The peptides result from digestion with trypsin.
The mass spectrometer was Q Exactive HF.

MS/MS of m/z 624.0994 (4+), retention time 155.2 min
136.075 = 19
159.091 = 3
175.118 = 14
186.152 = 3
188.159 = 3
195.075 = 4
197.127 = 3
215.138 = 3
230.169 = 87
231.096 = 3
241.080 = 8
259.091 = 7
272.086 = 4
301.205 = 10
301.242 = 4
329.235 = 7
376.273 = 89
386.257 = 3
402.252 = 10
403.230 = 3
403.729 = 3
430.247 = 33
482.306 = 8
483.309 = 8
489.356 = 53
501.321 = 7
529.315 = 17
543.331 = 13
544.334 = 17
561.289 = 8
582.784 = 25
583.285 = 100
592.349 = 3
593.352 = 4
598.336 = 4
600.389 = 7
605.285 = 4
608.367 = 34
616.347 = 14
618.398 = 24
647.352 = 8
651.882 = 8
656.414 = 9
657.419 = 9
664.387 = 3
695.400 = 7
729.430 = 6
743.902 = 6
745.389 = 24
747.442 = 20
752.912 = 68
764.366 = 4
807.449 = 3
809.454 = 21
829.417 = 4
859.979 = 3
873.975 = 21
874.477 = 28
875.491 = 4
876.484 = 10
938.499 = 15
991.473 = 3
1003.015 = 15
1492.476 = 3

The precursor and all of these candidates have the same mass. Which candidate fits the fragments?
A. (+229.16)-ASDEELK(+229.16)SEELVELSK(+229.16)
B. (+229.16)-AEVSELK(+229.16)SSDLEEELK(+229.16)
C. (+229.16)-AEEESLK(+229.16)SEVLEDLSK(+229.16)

Option B: (+229.16)-AEVSELK(+229.16)SSDLEEELK(+229.16).

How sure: 99%
Identified fragments: 376.273 y1; 489.356 y2; 618.398 y3; 747.442 y4; 876.484 y5; 301.205 b1; 430.247 b2; 529.315 b3; 616.347 b4; 745.389 b5; 608.367 b7++; 651.882 b8++; 695.400 b9++; 752.912 b10++; 809.454 b11++; 873.975 b12++; 938.499 b13++; 1003.015 b14++; 600.389 y3-H2O; 729.430 y4-H2O; 598.336 b4-H2O; 743.902 b10-H2O++; 402.252 a2; 501.321 a3; 231.096 internal EE-CO; 241.080 internal EE-H2O; 259.091 internal EE; 647.352 internal K(+229.16)SSD; 230.169 tag ion; 874.477 b12++ isotope